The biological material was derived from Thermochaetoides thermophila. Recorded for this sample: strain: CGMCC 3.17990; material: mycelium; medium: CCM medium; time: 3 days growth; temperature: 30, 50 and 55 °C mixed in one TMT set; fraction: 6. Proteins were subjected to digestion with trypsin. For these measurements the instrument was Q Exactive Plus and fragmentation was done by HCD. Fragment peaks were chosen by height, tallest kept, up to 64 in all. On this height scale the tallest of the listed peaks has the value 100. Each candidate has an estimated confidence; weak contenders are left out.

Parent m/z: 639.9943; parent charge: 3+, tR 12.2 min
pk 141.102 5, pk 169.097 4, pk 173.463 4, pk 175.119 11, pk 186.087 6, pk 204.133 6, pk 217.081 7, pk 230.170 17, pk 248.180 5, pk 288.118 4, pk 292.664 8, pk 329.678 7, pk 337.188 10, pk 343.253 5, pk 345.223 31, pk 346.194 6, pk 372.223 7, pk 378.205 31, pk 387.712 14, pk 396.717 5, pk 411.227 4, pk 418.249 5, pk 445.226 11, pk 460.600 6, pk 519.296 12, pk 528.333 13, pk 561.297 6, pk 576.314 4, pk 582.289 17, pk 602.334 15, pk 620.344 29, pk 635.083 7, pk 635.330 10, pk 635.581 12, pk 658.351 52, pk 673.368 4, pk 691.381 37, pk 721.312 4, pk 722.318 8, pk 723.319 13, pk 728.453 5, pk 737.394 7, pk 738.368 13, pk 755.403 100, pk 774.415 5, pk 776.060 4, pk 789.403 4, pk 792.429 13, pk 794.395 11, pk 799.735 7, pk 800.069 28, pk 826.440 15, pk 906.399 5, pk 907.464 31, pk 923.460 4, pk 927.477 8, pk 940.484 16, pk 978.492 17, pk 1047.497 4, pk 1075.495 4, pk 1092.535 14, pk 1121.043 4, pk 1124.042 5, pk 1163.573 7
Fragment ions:
y7 755.40
y6 658.35
b5 691.38
y3 345.22
y7++ 378.21
b4 620.34
whole tag 230.17
b8 978.49
y9 940.48
b4-H2O 602.33
y8 826.44
b9 1092.54
b6 792.43
b3 519.30
y1 175.12
b10 1163.57
y6++ 329.68
y7-H2O 737.39
int(TD) 217.08
y5 561.30
int(AN) 186.09
b6-H2O 774.42
int(AP-CO) 141.10
b2 418.25
b5-H2O 673.37
int(ATD) 288.12
y9-NH3 923.46
int(AP) 169.10
Top candidate: (+229.16)-STTTATDANAPPTDGLR
Probability correct: 99%
Other possibilities: none close
Molecular formula: C76[13C]4H133N22[15N]O31
Monoisotopic mass: 1916.9642 Da
Mass error: -1.7 ppm
Intensity explained: 61%
Bonds covered: 12 of 16
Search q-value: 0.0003
Protein match: ABC transporter domain-containing protein (CTHT_0043490, G0S8U8)
Taxon: Chaetomium thermophilum
Neutral mass: 1916.961 Da
Order not fixed by the main ion series: S1-T2, D7-A8, T13-D14, G15-L16